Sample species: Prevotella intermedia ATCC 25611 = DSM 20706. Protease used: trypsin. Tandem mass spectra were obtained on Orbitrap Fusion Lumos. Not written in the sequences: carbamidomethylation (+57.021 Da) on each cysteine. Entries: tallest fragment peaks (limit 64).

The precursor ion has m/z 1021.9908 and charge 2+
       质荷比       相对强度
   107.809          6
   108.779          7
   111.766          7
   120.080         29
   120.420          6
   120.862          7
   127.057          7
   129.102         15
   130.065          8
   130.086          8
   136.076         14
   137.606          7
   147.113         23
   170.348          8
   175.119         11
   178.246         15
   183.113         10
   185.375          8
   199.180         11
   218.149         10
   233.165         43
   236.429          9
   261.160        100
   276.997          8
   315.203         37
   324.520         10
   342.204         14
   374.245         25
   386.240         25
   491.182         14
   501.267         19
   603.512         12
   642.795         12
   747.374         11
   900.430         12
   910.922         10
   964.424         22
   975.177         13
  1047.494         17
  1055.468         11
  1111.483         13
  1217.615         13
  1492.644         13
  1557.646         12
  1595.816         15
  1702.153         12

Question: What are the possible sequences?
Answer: LFLLDCGLFGCM(ox)VDAPAK (confidence 99%)

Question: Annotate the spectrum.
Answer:
m/z 147.113: y1
m/z 218.149: y2
m/z 315.203: y3
m/z 386.240: y4
m/z 501.267: y5
m/z 747.374: y7
m/z 964.424: y9
m/z 1111.483: y10
m/z 261.160: b2
m/z 374.245: b3
m/z 129.102: y1-H2O
m/z 130.086: y1-NH3
m/z 900.430: y9-CH4SO
m/z 1047.494: y10-CH4SO
m/z 233.165: a2
m/z 342.204: int. LLD
m/z 120.080: immonium F

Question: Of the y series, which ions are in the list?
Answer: y1, y2, y3, y4, y5, y7, y9 and y10.

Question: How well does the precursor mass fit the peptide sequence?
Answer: The error is -0.2 ppm, given a calculated m/z of 1021.9910.

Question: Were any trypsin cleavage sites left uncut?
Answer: No, none.